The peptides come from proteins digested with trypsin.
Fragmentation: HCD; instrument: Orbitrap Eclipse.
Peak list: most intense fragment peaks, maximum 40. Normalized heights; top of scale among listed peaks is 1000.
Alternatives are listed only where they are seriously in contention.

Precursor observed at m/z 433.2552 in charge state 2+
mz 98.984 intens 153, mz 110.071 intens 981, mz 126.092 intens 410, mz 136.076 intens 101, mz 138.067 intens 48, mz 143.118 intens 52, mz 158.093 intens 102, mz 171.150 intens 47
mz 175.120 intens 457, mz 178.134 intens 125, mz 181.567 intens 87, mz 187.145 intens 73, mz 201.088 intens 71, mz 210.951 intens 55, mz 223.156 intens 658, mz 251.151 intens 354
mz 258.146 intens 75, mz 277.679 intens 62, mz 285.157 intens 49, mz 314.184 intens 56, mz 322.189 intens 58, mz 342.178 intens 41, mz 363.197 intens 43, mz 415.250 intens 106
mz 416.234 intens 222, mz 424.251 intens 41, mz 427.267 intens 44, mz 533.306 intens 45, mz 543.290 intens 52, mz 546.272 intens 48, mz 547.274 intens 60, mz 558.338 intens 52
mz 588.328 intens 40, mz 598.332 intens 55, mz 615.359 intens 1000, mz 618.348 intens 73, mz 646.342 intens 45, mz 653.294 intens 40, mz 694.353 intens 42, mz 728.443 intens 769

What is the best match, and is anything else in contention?
HLGNLGVR 98%

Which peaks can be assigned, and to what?
  175.12 y1 +R
  558.34 y5
  615.36 y6 +G
  728.44 y7 +L
  251.15 b2 +HL
  158.09 y1-NH3
  314.18 y3-NH3
  427.27 y4-NH3
  598.33 y6-NH3
  223.16 a2
  424.25 parent-H2O++
  285.16 int. LGN
  342.18 int. GNLG
  110.07 Imm-H

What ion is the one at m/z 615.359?
m/z 615.359 is assigned as y6, that is, the last 6 residues (GNLGVR), charge 1+.

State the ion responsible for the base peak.
For m/z 615.359, the assignment is y6: the last 6 residues (GNLGVR), charge 1+.

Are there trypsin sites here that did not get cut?
Missed sites: 0.